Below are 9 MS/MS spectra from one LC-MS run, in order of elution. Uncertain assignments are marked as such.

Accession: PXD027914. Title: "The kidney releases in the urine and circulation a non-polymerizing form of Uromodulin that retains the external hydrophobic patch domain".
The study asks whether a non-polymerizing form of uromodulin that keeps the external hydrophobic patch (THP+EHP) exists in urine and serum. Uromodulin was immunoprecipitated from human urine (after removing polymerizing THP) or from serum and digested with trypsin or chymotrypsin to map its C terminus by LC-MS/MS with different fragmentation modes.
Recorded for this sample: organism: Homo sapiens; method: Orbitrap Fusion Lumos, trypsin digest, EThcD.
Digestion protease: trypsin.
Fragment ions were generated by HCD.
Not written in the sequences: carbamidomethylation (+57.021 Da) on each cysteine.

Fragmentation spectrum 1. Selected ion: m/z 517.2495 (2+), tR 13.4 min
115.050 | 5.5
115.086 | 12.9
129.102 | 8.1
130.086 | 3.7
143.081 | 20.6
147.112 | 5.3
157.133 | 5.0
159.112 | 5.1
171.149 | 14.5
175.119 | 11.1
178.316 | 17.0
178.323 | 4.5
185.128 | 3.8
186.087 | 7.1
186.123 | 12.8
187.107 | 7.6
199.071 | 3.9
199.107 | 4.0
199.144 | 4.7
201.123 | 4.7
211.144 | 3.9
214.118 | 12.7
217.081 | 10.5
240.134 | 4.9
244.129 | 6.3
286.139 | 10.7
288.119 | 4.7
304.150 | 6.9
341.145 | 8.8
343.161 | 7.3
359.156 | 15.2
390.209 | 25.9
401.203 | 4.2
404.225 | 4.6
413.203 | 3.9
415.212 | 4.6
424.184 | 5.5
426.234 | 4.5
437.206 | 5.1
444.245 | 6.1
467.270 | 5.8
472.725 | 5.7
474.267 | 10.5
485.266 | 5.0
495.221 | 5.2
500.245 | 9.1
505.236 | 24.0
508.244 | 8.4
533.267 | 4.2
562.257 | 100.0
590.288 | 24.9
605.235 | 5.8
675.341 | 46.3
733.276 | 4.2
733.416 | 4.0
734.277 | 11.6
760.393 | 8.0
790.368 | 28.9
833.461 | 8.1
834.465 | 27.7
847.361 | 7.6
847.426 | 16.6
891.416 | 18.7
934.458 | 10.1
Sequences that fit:
- AATDLGN[Deamidated]GASR 0.99
Formula: C40H68N14O18 | Residues the ladder does not order: G8-S10
Annotated peaks: 562.257 -> y6 | 675.341 -> y7 | 790.368 -> y8 | 390.209 -> y4 | 505.236 -> y5 | 143.081 -> b2 | 891.416 -> y9 | 359.156 -> b4 | 115.086 -> a2 | 175.119 -> y1 | 286.139 -> internal DLG | 217.081 -> internal TD | 341.145 -> b4-H2O | 508.244 -> precursor-H2O²⁺ | 343.161 -> internal LGN[Deamidated]G | 244.129 -> b3 | 472.725 -> y10-H2O²⁺ | 437.206 -> y9-H2O²⁺ | 288.119 -> internal ATD | 401.203 -> internal ATDL | 199.071 -> internal TD-H2O

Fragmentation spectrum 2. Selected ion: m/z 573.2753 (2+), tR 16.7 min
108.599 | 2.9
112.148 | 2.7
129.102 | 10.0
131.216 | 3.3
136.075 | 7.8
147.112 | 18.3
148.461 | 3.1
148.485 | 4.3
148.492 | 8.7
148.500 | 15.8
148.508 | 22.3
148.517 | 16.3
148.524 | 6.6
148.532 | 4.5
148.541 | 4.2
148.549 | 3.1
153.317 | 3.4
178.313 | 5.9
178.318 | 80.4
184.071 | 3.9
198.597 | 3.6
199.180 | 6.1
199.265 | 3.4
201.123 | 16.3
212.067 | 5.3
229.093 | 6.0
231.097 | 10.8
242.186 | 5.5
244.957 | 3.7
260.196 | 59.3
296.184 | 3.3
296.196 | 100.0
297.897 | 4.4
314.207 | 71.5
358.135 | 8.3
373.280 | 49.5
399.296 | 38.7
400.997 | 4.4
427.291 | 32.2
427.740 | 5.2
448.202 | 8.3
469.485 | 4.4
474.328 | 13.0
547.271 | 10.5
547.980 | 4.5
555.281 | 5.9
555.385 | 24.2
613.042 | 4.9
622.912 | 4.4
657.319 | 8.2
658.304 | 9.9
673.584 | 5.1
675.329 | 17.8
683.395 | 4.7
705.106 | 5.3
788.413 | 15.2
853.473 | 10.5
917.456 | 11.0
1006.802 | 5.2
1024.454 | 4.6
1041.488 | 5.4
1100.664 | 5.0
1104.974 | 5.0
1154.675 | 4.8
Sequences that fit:
- NNEIQVGEDK 0.90
Formula: C46H76N14O20 | Termini: one end was not made by the enzyme | Residues the ladder does not order: G7-D9
Annotated peaks: 147.112 -> y1 | 675.329 -> y6 | 788.413 -> y7 | 917.456 -> y8 | 547.271 -> y5 | 129.102 -> y1-H2O | 658.304 -> y6-NH3 | 358.135 -> b3 | 448.202 -> y4 | 657.319 -> y6-H2O | 229.093 -> b2 | 212.067 -> b2-NH3

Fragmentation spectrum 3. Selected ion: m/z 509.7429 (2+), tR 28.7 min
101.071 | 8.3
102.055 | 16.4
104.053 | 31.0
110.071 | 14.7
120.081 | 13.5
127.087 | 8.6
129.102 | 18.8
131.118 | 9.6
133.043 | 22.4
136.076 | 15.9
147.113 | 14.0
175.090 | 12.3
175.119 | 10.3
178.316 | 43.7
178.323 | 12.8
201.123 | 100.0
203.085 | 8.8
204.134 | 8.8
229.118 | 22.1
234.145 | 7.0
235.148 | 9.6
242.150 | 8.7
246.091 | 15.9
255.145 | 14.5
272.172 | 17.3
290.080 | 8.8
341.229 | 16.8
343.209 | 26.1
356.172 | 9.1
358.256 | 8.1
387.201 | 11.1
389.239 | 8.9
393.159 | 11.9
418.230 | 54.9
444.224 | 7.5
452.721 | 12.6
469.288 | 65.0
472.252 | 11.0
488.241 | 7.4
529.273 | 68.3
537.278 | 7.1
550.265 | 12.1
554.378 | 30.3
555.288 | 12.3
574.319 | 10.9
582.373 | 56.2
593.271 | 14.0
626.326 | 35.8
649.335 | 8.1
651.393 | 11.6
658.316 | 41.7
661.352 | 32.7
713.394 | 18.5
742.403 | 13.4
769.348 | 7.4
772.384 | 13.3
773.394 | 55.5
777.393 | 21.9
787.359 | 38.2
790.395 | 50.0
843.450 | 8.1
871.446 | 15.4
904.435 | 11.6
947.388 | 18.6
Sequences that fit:
- [Carbamyl]-AMFAHPSSK 0.85
Formula: C44H67N13O13S | Residues the ladder does not order: P6-S7
Annotated peaks: 773.394 -> y7 | 418.230 -> y4 | 626.326 -> y6 | 104.053 -> immonium M | 129.102 -> y1-H2O | 246.091 -> b2 | 110.071 -> immonium H | 147.113 -> y1 | 120.081 -> immonium F | 452.721 -> y8²⁺ | 555.288 -> y5 | 393.159 -> b3 | 904.435 -> y8 | 387.201 -> y7²⁺ | 356.172 -> internal FAH | 537.278 -> y5-H2O | 234.145 -> y2

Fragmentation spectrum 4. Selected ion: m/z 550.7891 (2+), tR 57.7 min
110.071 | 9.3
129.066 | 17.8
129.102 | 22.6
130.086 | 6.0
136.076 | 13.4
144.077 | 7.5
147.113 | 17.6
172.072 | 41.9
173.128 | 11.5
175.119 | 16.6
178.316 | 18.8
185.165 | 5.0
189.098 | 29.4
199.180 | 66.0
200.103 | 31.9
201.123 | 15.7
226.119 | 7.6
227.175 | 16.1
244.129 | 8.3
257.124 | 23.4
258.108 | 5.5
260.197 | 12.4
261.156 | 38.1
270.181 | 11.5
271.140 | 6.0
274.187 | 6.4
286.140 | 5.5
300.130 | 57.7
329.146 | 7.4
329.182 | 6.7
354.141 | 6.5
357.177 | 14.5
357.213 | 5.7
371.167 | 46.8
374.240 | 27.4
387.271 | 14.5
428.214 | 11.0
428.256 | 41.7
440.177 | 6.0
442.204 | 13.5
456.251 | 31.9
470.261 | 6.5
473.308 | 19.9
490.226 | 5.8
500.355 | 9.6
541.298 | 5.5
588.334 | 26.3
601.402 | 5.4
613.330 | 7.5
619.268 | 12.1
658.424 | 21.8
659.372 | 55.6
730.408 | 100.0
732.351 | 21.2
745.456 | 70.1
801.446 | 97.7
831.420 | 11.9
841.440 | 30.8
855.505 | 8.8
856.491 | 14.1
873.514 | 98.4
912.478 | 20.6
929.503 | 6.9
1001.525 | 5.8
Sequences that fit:
- [Carbamyl]-GAQAAADVINK 0.90
Formula: C45H77N15O17 | Residues the ladder does not order: G1-A2
Annotated peaks: 730.408 -> y7 | 801.446 -> y8 | 300.130 -> b3 | 659.372 -> y6 | 371.167 -> b4 | 172.072 -> b2 | 261.156 -> y2 | 200.103 -> internal AQ | 456.251 -> y9-H2O²⁺ | 374.240 -> y3 | 588.334 -> y5 | 129.102 -> y1-H2O | 912.478 -> y9-NH3 | 473.308 -> y4 | 147.113 -> y1 | 357.177 -> internal AADV | 442.204 -> b5 | 244.129 -> y2-NH3 | 144.077 -> a2 | 329.146 -> internal AAAD | 929.503 -> y9 | 354.141 -> b4-NH3 | 130.086 -> y1-NH3 | 271.140 -> internal AQA | 357.213 -> y3-NH3 | 258.108 -> internal AAD | 286.140 -> internal ADV

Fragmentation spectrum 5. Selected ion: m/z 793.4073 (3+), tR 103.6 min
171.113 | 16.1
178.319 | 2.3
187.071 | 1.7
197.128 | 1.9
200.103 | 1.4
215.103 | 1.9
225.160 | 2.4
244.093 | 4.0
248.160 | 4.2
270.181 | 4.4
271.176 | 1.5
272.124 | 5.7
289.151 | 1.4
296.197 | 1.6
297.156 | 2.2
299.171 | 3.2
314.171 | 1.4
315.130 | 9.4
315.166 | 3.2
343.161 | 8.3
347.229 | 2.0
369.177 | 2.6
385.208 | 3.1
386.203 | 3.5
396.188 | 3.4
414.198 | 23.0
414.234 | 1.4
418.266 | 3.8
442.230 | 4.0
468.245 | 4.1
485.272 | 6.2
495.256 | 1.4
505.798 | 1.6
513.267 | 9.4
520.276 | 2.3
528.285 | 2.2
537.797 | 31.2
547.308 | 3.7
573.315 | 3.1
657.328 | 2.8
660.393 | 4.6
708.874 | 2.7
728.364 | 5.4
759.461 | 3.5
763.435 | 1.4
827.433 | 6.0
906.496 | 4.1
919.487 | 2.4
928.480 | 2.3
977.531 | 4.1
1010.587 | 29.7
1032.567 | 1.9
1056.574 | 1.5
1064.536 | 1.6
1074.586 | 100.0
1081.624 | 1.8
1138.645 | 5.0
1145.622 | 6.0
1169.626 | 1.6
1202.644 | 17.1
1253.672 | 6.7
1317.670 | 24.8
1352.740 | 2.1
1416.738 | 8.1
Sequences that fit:
- [Carbamyl]-ADSSGTTAVFTKHLATINPEFK 0.35
Annotated peaks: 919.487 -> y8 | 520.276 -> y4 | 1032.567 -> y9 | 1169.626 -> y10

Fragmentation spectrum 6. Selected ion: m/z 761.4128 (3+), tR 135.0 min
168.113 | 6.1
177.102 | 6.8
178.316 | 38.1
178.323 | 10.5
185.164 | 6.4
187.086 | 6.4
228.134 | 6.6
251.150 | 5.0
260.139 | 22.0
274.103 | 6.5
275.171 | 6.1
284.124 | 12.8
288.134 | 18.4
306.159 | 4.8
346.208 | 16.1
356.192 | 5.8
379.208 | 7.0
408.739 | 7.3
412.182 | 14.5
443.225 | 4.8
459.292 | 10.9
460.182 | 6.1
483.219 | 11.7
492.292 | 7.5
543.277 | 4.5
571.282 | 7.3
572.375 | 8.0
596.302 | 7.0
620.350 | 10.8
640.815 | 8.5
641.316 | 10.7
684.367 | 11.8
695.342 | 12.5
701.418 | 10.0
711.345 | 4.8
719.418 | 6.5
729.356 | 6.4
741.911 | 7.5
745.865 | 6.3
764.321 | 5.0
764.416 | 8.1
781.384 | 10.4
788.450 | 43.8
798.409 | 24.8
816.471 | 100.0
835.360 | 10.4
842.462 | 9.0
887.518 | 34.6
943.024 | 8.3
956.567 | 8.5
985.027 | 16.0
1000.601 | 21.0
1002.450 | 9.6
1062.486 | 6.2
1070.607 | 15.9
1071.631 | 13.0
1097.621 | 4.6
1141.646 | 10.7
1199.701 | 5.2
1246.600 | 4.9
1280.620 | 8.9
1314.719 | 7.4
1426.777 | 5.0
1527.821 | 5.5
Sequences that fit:
- LNQSQLNPADQALVSELLAQK at M+2 0.99
Formula: C98H166N28O34 | Residues the ladder does not order: L1-N2, P8-A9, Q20-K21
Annotated peaks: 788.450 -> y7 | 887.518 -> y8 | 798.409 -> b7 | 1000.601 -> y9 | 346.208 -> y3 | 412.182 -> internal PADQ | 1071.631 -> y10 | 284.124 -> internal PAD | 684.367 -> b6 | 483.219 -> internal PADQA | 459.292 -> y4 | 781.384 -> b7-NH3 | 701.418 -> y6 | 1280.620 -> b12 | 572.375 -> y5 | 492.292 -> y9-NH3²⁺ | 741.911 -> y14²⁺ | 1314.719 -> y12 | 571.282 -> b5 | 596.302 -> internal PADQAL | 228.134 -> b2 | 275.171 -> y2 | 356.192 -> b3 | 1199.701 -> y11 | 443.225 -> b4

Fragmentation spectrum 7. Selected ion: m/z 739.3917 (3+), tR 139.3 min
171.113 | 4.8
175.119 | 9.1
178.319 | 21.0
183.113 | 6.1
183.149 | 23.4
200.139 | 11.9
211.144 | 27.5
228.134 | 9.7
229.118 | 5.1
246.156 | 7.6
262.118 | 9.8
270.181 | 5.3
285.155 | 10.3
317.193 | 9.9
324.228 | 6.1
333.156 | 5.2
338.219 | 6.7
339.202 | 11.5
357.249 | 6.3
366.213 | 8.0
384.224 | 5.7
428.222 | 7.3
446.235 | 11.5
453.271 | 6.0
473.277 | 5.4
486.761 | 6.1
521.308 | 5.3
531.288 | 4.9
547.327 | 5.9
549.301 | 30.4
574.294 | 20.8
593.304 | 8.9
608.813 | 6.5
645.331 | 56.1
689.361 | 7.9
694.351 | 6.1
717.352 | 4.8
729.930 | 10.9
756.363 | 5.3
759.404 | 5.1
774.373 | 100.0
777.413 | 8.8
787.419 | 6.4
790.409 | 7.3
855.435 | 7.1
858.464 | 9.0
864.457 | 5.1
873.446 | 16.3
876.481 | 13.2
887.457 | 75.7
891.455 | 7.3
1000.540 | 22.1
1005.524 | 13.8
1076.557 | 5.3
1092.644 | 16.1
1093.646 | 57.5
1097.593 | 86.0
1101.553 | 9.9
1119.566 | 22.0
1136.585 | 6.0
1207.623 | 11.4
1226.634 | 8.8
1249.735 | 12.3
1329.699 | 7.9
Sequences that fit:
- [Carbamyl]-AFADKLTTVEPLIEAQEAAR 0.85
Formula: C97H158N26O33 | Residues the ladder does not order: A1-F2, D4-L6
Annotated peaks: 774.373 -> y7 | 1097.593 -> y10 | 887.457 -> y8 | 645.331 -> y6 | 549.301 -> y10²⁺ | 211.144 -> internal PL | 183.149 -> internal PL-CO | 1000.540 -> y9 | 1119.566 -> b10 | 574.294 -> y5 | 873.446 -> b8-H2O | 876.481 -> y16-NH3²⁺ | 446.235 -> y4 | 317.193 -> y3 | 1101.553 -> b10-H2O | 262.118 -> b2 | 175.119 -> y1 | 1226.634 -> y11 | 777.413 -> b14-H2O²⁺ | 689.361 -> b6 | 1329.699 -> b12 | 246.156 -> y2 | 891.455 -> b8 | 428.222 -> y4-H2O | 790.409 -> b7 | 608.813 -> b11²⁺ | 486.761 -> b9-H2O²⁺ | 324.228 -> internal PLI | 453.271 -> internal EPLI | 756.363 -> y7-H2O | 333.156 -> b3 | 229.118 -> internal VE

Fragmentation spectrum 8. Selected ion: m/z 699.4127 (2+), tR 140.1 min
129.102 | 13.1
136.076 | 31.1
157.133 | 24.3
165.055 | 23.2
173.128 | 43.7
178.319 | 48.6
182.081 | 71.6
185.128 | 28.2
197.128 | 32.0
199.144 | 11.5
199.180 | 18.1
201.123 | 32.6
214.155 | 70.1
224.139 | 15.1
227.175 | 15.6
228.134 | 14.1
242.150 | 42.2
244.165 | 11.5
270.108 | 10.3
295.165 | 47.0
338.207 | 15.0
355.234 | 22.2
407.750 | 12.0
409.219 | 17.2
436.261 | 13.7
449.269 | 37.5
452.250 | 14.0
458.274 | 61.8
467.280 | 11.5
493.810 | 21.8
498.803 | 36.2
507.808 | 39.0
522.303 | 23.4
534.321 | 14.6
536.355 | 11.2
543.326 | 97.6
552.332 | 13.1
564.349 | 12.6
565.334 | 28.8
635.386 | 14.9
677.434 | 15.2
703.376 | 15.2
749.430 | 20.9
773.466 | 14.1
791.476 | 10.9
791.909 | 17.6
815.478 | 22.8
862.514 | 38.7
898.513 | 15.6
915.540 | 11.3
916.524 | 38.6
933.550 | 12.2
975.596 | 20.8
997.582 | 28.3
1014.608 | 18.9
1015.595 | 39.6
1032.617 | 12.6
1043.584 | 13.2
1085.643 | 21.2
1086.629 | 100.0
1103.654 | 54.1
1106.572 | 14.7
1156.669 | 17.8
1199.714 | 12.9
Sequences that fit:
- QLLNLLHTVALY 0.99
Formula: C66H108N16O17 | Termini: one end was not made by the enzyme | Residues the ladder does not order: N4-L6, H7-T8
Annotated peaks: 1086.629 -> b10-NH3 | 543.326 -> b10-H2O²⁺ | 182.081 -> y1 | 214.155 -> a2 | 458.274 -> b8-H2O²⁺ | 1103.654 -> b10 | 295.165 -> y2 | 173.128 -> internal TV-CO | 242.150 -> b2 | 1015.595 -> b9-NH3 | 507.808 -> b9-H2O²⁺ | 916.524 -> b8-NH3 | 201.123 -> internal TV | 136.076 -> immonium Y | 565.334 -> b5-NH3 | 185.128 -> internal AL | 157.133 -> internal AL-CO | 815.478 -> b7-NH3 | 355.234 -> b3 | 1085.643 -> b10-H2O | 1014.608 -> b9-H2O | 199.180 -> internal LL-CO | 1156.669 -> y10 | 409.219 -> internal HTVA | 227.175 -> internal LL | 677.434 -> b6-H2O | 703.376 -> y6 | 224.139 -> b2-H2O | 338.207 -> b3-NH3 | 635.386 -> y11²⁺ | 228.134 -> internal LN | 452.250 -> b4-NH3 | 1043.584 -> y9 | 552.332 -> b10²⁺ | 1199.714 -> b11-NH3 | 564.349 -> b5-H2O | 1032.617 -> b9 | 933.550 -> b8 | 407.750 -> b7-H2O²⁺ | 467.280 -> b8²⁺ | 915.540 -> b8-H2O

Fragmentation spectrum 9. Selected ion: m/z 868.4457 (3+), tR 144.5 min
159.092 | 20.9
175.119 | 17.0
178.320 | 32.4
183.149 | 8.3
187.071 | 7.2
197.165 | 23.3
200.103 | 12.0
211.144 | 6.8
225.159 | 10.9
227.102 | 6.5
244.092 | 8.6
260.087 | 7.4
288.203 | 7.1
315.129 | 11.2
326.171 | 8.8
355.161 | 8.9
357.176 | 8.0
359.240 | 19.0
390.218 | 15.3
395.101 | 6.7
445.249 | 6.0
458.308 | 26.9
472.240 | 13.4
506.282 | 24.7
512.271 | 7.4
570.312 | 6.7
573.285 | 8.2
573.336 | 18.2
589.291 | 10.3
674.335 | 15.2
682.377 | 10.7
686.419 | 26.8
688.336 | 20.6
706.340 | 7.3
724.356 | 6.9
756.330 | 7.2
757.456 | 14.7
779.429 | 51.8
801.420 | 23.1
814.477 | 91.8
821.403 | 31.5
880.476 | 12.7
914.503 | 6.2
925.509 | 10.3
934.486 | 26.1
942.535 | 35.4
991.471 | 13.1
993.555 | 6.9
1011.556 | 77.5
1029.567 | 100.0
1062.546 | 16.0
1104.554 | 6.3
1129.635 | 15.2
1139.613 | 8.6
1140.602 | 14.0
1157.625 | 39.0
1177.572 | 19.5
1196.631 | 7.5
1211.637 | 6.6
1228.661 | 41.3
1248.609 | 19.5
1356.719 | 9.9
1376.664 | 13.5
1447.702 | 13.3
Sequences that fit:
- DGSLYEVQVLESSGQPLLDQAAQR 0.90
Formula: C111H179N31O41 | Residues the ladder does not order: D1-S3, L4-V9, E11-S13, D19-Q20, A21-Q23
Annotated peaks: 1011.556 -> y9 | 506.282 -> y9²⁺ | 801.420 -> y7 | 688.336 -> y6 | 175.119 -> y1 | 991.471 -> b9 | 315.129 -> internal DQA | 355.161 -> b4-H2O | 1139.613 -> y10 | 357.176 -> internal EVQ | 1196.631 -> y11 | 260.087 -> b3 | 570.312 -> y10²⁺ | 1104.554 -> b10 | 914.503 -> y8 | 445.249 -> y4